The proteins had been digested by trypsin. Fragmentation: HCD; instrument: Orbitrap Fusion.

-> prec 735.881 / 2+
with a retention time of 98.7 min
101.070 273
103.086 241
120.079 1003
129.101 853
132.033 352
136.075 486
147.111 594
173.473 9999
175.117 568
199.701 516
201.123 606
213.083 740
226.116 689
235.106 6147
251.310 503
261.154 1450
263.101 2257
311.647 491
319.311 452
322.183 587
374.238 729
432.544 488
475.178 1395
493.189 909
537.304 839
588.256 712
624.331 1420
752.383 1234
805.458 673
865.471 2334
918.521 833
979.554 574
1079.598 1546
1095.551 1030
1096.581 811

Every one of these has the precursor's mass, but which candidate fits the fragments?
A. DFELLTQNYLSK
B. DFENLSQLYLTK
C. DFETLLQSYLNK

The answer is C, DFETLLQSYLNK. The number of matched b and y ions is 5 for A, 3 for B and 10 for C.

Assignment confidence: 99%
Peak identities:
ion	m/z
imm(Q)	101.070
imm(F)	120.079
y1-H2O	129.101
imm(Y)	136.075
y1	147.111
a2	235.106
y2	261.154
b2	263.101
y3	374.238
b4-H2O	475.178
b4	493.189
y4	537.304
b5-H2O	588.256
y5	624.331
y6	752.383
y7	865.471
y9	1079.598